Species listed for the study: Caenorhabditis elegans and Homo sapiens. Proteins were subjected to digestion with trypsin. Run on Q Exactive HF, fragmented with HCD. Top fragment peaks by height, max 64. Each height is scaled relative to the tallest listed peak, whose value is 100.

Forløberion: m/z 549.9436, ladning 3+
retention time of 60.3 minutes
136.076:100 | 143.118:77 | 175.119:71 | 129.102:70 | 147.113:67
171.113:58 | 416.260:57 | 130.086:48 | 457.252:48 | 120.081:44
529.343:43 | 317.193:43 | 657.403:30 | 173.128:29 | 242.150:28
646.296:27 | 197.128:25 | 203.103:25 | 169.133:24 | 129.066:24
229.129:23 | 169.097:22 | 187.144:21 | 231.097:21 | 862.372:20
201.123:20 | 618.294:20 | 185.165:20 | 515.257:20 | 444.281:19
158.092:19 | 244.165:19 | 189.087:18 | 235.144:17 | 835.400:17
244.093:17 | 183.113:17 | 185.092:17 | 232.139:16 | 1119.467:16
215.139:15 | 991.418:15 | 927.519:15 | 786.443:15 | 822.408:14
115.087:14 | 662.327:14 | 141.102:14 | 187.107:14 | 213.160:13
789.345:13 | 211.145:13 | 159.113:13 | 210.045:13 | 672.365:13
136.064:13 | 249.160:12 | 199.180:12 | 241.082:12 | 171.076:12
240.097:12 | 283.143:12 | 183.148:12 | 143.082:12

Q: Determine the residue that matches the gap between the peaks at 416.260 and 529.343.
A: The residue matching the gap of 113.083 is leucine or isoleucine (L/I), residue mass 113.084.

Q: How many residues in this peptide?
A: Number of residues: 15.

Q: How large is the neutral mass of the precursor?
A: From (m/z − 1.00728) × 3 we get 1646.809 Da.

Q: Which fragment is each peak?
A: 175.119: y1, 416.260: y4, 529.343: y5, 317.193: y3, 657.403: y6, 242.150: internal-VAA, 646.296: b6, 229.129: y2-NH3, 862.372: b8, 515.257: b5, 158.092: y1-NH3, 1119.467: b10, 991.418: b9, 786.443: y7

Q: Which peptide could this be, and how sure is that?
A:
- GRETAMSEEQLVAAR: 99%